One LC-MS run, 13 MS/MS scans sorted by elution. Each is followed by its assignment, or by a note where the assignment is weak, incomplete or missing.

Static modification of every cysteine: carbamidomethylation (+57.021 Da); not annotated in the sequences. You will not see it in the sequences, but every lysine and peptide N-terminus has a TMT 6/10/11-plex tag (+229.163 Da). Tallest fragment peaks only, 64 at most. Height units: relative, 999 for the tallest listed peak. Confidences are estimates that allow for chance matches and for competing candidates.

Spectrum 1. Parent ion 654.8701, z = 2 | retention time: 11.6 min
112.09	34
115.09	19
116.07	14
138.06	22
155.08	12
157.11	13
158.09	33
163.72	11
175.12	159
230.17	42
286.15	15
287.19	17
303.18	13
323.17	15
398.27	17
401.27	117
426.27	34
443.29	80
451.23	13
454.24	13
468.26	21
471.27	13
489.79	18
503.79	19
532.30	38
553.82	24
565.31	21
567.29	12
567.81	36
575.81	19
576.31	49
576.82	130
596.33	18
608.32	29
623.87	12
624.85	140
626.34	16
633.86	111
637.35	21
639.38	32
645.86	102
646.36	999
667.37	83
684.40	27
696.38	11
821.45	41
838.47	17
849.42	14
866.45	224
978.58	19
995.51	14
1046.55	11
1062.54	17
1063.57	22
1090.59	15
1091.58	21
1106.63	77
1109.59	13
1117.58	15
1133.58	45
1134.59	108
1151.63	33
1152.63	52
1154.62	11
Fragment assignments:
y1	175.12
y3	303.18
y5	471.27
y8	696.38
y10	866.45
b1	287.19
b2	443.29
b5	684.40
b7	838.47
b8++	468.26
b9++	503.79
b10++	532.30
b11++	567.81
y1-H2O	157.11
y1-NH3	158.09
y3-NH3	286.15
y5-NH3	454.24
y7-NH3	608.32
y10-NH3	849.42
b2-NH3	426.27
b4-NH3	596.33
b5-NH3	667.37
b7-NH3	821.45
b10-NH3	1046.55
p-H2O++	645.86
p-NH3++	646.36
PG internal	155.08
APGP internal	323.17
PGPAGA internal	451.23
imm. R-NH3	112.09
intact tag	230.17
Possible peptides:
  GRP[Oxidation]GAPGPAGAR - fair

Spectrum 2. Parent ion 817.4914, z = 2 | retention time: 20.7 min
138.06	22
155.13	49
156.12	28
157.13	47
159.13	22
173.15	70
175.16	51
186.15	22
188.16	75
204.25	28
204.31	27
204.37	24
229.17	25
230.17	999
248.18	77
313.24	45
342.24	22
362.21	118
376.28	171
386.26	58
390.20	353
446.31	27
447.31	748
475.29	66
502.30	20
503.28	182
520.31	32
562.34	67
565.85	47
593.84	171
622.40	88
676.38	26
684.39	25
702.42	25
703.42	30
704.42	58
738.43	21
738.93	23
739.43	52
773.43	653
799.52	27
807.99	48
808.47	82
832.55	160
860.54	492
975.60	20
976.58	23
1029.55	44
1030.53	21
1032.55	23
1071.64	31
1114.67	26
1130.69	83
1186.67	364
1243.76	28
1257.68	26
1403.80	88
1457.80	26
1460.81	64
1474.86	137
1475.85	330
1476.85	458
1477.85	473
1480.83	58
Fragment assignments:
y1	376.28
y2	447.31
y3	562.34
y4	676.38
y5	773.43
y6	1130.69
y6++	565.85
y7++	622.40
b1	390.20
b2	503.28
b3	860.54
b5	1071.64
b6	1186.67
b6++	593.84
a1	362.21
a2	475.29
a3	832.55
p-H2O++	807.99
p-NH3++	808.47
KPND internal	684.39
intact tag	230.17
Possible peptides:
  CIKPNDAK at M+1 - firm
Monoisotopic mass: 1631.9637 Da
Order not shown by the fragments: none

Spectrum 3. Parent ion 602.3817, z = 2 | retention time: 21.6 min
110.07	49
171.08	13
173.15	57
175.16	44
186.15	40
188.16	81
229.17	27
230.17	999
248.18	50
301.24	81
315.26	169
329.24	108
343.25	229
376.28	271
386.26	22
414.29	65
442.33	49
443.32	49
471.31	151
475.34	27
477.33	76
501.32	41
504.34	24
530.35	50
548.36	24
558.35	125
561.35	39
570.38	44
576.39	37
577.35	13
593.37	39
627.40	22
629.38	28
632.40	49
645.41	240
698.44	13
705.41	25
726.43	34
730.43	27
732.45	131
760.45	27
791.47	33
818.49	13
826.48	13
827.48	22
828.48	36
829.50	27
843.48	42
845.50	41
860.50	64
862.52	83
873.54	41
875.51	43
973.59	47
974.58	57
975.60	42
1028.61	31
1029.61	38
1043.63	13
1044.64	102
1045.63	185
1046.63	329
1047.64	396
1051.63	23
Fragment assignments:
y1	376.28
y2	477.33
y3	548.36
y4	645.41
y5	732.45
y6	860.50
b1	343.25
b2	471.31
b3	558.35
b5	726.43
b6	827.48
y4-H2O	627.40
y6-NH3	843.48
a1	315.26
a2	443.32
a3	530.35
p-NH3++	593.37
intact tag	230.17
b6 M+1	828.48
Possible peptides:
  LQSPATK at M+1 - firm
Monoisotopic mass: 1201.7436 Da
Order not shown by the fragments: none

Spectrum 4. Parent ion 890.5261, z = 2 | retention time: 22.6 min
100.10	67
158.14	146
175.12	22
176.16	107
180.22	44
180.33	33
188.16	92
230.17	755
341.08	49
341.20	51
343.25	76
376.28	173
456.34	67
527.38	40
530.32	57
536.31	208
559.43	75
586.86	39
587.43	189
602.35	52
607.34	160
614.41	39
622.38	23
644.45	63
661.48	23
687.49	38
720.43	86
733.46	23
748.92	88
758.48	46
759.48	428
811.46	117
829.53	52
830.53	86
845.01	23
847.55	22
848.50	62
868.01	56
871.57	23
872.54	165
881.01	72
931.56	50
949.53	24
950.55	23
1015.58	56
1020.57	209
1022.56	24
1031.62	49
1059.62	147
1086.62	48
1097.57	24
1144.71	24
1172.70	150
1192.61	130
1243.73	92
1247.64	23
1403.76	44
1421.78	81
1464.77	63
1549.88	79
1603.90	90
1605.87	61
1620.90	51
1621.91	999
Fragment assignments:
y1	376.28
y2	536.31
y3	607.34
y4	720.43
y5	848.50
y6	949.53
y7	1020.57
y9	1192.61
b1	587.43
b2	644.45
b3	759.48
b4	830.53
b5	931.56
b6	1059.62
b6++	530.32
b7	1172.70
b7++	586.86
b8	1243.73
b8++	622.38
b9	1403.76
a1	559.43
a6	1031.62
a7	1144.71
p-H2O++	881.01
intact tag	230.17
Possible peptides:
  KGDATQLACK at M+1 - firm
Monoisotopic mass: 1778.0329 Da
Order not shown by the fragments: none

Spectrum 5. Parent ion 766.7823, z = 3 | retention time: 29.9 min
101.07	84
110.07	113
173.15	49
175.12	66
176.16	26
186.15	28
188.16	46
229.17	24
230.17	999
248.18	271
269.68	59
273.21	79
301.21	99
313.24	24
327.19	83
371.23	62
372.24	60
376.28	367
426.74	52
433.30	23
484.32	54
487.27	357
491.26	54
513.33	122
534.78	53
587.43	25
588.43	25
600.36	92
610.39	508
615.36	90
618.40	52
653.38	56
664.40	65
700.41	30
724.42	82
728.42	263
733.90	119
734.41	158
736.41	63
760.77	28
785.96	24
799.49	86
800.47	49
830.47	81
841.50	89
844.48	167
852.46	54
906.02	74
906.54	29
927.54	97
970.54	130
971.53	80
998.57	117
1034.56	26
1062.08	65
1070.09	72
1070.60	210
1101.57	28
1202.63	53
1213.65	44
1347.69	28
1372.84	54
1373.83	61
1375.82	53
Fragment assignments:
y1	376.28
y2	513.33
y3	610.39
y4++	484.32
y7++	664.40
y11++	906.02
b1	301.21
b2	372.24
b3	487.27
b4	600.36
b5	728.42
b6	841.50
b7	970.54
b9	1202.63
b11++	844.48
a1	273.21
p-NH3+++	760.77
imm. Q	101.07
imm. H	110.07
intact tag	230.17
Possible peptides:
  AADLQLEMTQKPHK at M+1 - firm
Monoisotopic mass: 2296.3182 Da
Order not shown by the fragments: M8-T9

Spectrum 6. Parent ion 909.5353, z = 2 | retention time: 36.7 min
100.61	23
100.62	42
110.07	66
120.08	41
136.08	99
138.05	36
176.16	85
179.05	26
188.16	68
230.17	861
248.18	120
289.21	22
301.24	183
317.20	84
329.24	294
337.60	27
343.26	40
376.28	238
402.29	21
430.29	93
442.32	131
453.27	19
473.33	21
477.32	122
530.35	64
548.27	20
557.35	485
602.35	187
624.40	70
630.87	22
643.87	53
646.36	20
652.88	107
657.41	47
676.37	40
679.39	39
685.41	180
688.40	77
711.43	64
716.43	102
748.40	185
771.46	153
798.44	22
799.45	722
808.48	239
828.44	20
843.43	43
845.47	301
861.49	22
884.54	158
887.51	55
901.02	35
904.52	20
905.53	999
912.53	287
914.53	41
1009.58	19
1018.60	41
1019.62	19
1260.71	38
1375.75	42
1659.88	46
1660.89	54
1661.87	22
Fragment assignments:
y1	376.28
y2	477.32
y3	624.40
y4	711.43
y5	808.48
y6	905.53
y6++	453.27
y7	1018.60
y9	1260.71
y10	1375.75
b1	329.24
b2	442.32
b3	557.35
b4	685.41
b5	799.45
b6	912.53
b7	1009.58
y6-H2O	887.51
a1	301.24
a4	657.41
a5	771.46
a6	884.54
imm. F	120.08
intact tag	230.17
Possible peptides:
  VLDQNIPPSFTK at M+1 - firm
Monoisotopic mass: 1816.0500 Da
Order not shown by the fragments: none

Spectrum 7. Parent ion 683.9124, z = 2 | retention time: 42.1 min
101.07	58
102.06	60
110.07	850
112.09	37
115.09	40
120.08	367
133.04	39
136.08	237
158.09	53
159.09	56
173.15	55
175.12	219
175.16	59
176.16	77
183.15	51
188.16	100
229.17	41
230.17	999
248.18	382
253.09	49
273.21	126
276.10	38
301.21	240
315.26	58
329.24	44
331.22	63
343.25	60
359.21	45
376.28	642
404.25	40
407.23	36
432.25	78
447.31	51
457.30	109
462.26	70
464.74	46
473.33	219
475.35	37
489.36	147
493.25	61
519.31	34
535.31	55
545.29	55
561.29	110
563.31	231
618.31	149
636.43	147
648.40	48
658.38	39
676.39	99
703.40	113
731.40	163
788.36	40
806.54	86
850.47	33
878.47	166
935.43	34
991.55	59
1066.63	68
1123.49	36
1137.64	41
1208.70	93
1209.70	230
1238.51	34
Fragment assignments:
y1	376.28
y2	489.36
y3	636.43
y5	806.54
b1	301.21
b2	432.25
b3	561.29
b4	618.31
b5	731.40
b6	878.47
b7	991.55
a1	273.21
a2	404.25
a5	703.40
a6	850.47
imm. E	102.06
imm. F	120.08
intact tag	230.17
Possible peptides:
  AMEGIFIK - firm
Monoisotopic mass: 1365.8096 Da
Order not shown by the fragments: none

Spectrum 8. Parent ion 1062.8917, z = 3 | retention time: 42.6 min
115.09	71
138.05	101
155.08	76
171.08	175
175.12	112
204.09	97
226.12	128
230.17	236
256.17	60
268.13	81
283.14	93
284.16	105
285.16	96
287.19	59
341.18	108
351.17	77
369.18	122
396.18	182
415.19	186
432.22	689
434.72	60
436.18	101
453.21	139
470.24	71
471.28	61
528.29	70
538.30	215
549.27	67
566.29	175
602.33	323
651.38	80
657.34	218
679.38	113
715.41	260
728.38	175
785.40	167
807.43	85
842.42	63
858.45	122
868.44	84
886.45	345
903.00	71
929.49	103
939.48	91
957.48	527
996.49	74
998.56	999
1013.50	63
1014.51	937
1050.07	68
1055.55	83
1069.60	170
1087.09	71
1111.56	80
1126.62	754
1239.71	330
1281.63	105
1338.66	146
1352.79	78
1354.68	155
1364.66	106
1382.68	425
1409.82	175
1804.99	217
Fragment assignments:
y1	175.12
y4	432.22
y6	602.33
y7	715.41
y10	998.56
y11	1069.60
y12	1126.62
y13	1239.71
y14	1352.79
y15	1409.82
y19	1804.99
y19++	903.00
y23++	1087.09
b1	287.19
b3	471.28
b4	528.29
b5	657.34
b6	728.38
b7	785.40
b8	886.45
b9	957.48
b10	1014.51
b11	1111.56
b13	1281.63
b14	1382.68
y4-NH3	415.19
b8-H2O	868.44
b9-H2O	939.48
b10-H2O	996.49
b14-H2O	1364.66
a8	858.45
a9	929.49
a14	1354.68
GP internal	155.08
P[Oxidation]G internal	171.08
PQ internal	226.12
GPP[Oxidation] internal	268.13
GPQ internal	283.14
P[Oxidation]GI internal	284.16
GLP[Oxidation]G internal	341.18
PP[Oxidation]GT internal	369.18
P[Oxidation]GPQ internal	396.18
P[Oxidation]GPQG internal	453.21
P[Oxidation]GPQGL internal	566.29
intact tag	230.17
Possible peptides:
  GPSGEAGTAGPP[Oxidation]GTP[Oxidation]GPQGLLGAP[Oxidation]GILGLP[Oxidation]GSR - fair

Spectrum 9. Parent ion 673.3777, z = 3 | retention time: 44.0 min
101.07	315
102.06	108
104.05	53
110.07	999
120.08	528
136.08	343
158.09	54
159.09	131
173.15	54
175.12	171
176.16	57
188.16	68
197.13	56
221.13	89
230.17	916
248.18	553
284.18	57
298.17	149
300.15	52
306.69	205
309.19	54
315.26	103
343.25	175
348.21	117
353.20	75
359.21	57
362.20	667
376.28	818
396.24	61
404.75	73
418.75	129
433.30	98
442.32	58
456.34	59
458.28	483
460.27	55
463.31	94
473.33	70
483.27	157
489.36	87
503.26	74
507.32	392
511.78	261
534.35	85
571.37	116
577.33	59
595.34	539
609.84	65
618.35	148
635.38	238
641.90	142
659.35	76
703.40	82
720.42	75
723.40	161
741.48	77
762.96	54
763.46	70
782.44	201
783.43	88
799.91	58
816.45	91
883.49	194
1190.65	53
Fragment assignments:
y1	376.28
y2	507.32
y3	635.38
y4	782.44
y5	883.49
b1	343.25
b2	458.28
b3	595.34
b3++	298.17
b4	723.40
b4++	362.20
b5++	418.75
b6++	483.27
b7++	511.78
y3-NH3	618.35
b3-H2O	577.33
b4-H2O++	353.20
b7-NH3++	503.26
b9-H2O++	609.84
a1	315.26
LEG internal	300.15
imm. Q	101.07
imm. E	102.06
imm. M	104.05
imm. H	110.07
imm. F	120.08
intact tag	230.17
Possible peptides:
  LN[Deamidated]HQLEGLTFQMK - firm
Monoisotopic mass: 2017.1072 Da
Order not shown by the fragments: none

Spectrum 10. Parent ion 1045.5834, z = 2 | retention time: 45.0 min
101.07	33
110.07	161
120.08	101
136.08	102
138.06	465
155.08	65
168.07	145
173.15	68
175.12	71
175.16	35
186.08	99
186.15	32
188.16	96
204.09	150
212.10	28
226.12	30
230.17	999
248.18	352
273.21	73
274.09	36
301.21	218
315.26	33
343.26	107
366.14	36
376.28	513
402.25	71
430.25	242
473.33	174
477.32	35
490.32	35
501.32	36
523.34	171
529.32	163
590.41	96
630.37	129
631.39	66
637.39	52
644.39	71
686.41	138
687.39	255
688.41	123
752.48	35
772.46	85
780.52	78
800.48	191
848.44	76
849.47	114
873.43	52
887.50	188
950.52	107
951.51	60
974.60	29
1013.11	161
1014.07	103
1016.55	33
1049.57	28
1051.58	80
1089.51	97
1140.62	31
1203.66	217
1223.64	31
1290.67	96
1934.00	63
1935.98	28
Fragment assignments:
y1	376.28
y2	523.34
y3	686.41
y4	849.47
y5	950.52
y6	1049.57
y8	1203.66
y9	1290.67
b1	301.21
b2	430.25
b3	529.32
b4	630.37
b5	687.39
b6	800.48
b7	887.50
b10	1140.62
a1	273.21
a2	402.25
a3	501.32
PG internal	155.08
imm. F	120.08
imm. Y	136.08
intact tag	230.17
Possible peptides:
  AEVTGLSPGVTYYFK - firm
Monoisotopic mass: 2089.1501 Da
Order not shown by the fragments: P8-G9

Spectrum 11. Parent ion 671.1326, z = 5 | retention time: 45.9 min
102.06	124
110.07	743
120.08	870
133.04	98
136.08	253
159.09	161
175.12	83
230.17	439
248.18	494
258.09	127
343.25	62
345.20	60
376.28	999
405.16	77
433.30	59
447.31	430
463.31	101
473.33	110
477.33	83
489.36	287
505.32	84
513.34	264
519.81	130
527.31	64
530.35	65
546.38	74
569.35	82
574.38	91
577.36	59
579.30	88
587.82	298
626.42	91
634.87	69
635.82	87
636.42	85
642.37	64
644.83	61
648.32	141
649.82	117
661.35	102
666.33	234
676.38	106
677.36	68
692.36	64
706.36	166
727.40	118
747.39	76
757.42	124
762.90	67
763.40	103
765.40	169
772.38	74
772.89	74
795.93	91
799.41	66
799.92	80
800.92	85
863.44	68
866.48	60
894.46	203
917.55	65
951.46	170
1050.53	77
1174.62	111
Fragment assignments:
y1	376.28
y2	513.34
y3	626.42
y5	917.55
y7	1174.62
y7++	587.82
y8++	661.35
b1	345.20
b3	579.30
b4	666.33
b5	765.40
b7	951.46
b8	1050.53
b4-H2O	648.32
b5-H2O	747.39
PC internal	258.09
FPC internal	405.16
imm. E	102.06
imm. H	110.07
imm. F	120.08
imm. C(cam)	133.04
imm. Y	136.08
intact tag	230.17
Possible peptides:
  DFSSVEGVSMEP[Oxidation]GTFNVFPCYQLHK at M+2 - fair
  DFSSVEGVSM[Oxidation]EPGTFNVFPCYQLHK at M+2 - speculative
These differ only in where the modification sits.

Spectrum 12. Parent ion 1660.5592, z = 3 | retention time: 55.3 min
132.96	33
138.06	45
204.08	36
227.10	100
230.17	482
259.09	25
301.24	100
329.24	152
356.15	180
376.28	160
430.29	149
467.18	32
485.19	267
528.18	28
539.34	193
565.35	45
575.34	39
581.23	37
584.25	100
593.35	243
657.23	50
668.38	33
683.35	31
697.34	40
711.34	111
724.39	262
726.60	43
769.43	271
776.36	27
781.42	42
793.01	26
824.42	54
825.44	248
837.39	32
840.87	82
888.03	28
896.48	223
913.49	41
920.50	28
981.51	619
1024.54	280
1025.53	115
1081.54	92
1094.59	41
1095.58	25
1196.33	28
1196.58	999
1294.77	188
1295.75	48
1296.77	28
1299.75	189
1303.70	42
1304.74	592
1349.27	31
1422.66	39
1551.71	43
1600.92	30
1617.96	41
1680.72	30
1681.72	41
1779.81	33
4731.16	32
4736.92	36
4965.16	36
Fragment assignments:
y1	376.28
y2	539.34
y3	668.38
y4	769.43
y6	981.51
y7	1094.59
y9	1304.74
y11++	888.03
y19++	1299.75
y20++	1349.27
b1	329.24
b2	430.29
b3	593.35
b4	724.39
b5	825.44
b6	896.48
b7	1024.54
b8	1081.54
b9	1196.58
b11	1422.66
b12	1551.71
b14	1779.81
b3-H2O	575.34
a1	301.24
a3	565.35
PE internal	227.10
EE internal	259.09
PEE internal	356.15
PEEE internal	485.19
PEEEV internal	584.25
PEEEVI internal	697.34
intact tag	230.17
Possible peptides:
  VTYMTAQGDPEEEVIGTVMVPGSQNNLLLKPLLPDTEYK at M+2 - firm
Monoisotopic mass: 4976.6375 Da
Order not shown by the fragments: P10-E11, E13-V14, I15-M19, P21-L28, L29-K30, P31-L32, P34-D35

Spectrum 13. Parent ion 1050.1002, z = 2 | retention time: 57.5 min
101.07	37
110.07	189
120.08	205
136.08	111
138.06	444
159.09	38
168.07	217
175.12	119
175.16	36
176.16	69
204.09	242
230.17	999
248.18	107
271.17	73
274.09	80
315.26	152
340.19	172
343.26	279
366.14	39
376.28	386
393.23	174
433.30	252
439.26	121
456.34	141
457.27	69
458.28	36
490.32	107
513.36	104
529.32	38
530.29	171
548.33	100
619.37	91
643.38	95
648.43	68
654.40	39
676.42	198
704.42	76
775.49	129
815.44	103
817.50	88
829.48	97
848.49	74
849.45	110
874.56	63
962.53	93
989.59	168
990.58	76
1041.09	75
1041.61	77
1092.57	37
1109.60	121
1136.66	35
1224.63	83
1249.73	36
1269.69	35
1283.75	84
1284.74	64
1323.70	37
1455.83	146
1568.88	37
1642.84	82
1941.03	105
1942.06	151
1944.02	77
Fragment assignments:
y1	376.28
y2	490.32
y3	619.37
y5	849.45
y6	962.53
y7	1109.60
y8	1224.63
y9	1323.70
y12	1642.84
b1	343.26
b2	456.34
b3	513.36
b4	676.42
b5	775.49
b6	874.56
b7	989.59
b8	1136.66
b9	1249.73
y7-NH3	1092.57
a1	315.26
a4	648.43
p-NH3++	1041.09
imm. F	120.08
imm. Y	136.08
intact tag	230.17
Possible peptides:
  IIGYVVDFLTEENK at M+1 - firm
Monoisotopic mass: 2097.1764 Da
Order not shown by the fragments: T10-E11

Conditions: The sample under study is from Homo sapiens. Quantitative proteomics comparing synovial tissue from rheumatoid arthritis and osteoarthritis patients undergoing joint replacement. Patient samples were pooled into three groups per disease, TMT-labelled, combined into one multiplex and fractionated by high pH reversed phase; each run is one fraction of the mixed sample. The sample: run type: fraction series; material: synovial tissue; mixed groups: rheumatoid arthritis pools and osteoarthritis pools; extract: high pH reversed-phase peptide fraction. The sample was digested using trypsin. Which instrument and fragmentation? Q Exactive and HCD.